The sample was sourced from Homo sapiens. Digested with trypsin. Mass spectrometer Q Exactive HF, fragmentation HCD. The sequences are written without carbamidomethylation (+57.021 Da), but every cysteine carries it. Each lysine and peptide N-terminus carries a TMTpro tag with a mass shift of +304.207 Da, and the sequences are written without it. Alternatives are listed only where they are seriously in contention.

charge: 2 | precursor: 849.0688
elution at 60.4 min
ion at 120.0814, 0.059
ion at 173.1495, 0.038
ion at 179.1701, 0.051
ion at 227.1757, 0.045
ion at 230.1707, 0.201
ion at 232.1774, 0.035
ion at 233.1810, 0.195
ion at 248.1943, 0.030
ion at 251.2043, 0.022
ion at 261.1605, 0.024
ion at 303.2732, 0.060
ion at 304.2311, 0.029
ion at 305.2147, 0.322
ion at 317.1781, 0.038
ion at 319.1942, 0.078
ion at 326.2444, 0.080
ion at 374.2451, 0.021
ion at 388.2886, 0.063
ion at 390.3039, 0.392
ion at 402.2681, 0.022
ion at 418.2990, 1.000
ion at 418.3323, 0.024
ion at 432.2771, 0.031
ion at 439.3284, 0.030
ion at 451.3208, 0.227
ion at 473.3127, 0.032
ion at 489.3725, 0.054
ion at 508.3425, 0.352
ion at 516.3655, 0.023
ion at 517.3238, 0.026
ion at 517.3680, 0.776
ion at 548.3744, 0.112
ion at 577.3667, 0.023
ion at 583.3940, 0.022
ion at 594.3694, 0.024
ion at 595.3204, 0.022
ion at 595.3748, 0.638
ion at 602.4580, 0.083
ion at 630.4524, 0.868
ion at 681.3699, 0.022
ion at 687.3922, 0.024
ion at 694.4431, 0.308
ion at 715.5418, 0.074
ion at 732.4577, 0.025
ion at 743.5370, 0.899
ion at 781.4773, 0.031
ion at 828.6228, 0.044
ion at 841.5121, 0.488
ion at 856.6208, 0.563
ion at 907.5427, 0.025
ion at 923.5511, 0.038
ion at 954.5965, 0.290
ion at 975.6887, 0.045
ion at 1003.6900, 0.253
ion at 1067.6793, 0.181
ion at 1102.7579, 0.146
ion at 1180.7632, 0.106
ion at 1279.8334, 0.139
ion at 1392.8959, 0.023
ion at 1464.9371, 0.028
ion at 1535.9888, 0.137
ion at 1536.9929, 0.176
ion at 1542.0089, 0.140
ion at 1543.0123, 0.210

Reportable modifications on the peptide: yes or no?
None to report.

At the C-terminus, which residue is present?
K (lysine).

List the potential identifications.
IVLLIFVSGK (confidence 99%)

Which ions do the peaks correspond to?
451.32 -> y1; 508.34 -> y2; 595.37 -> y3; 694.44 -> y4; 841.51 -> y5; 954.60 -> y6; 1067.68 -> y7; 1180.76 -> y8; 1279.83 -> y9; 418.30 -> b1; 517.37 -> b2; 630.45 -> b3; 743.54 -> b4; 856.62 -> b5; 1003.69 -> b6; 1102.76 -> b7; 577.37 -> y3-H2O; 390.30 -> a1; 489.37 -> a2; 602.46 -> a3; 715.54 -> a4; 828.62 -> a5; 975.69 -> a6; 227.18 -> internal-LL; 261.16 -> internal-IF; 326.24 -> internal-VLL; 374.25 -> internal-LIF; 439.33 -> internal-VLLI; 473.31 -> internal-LIFV; 120.08 -> F immonium; 305.21 -> tag ion

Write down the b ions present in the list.
b1, b2, b3, b4, b5, b6 and b7.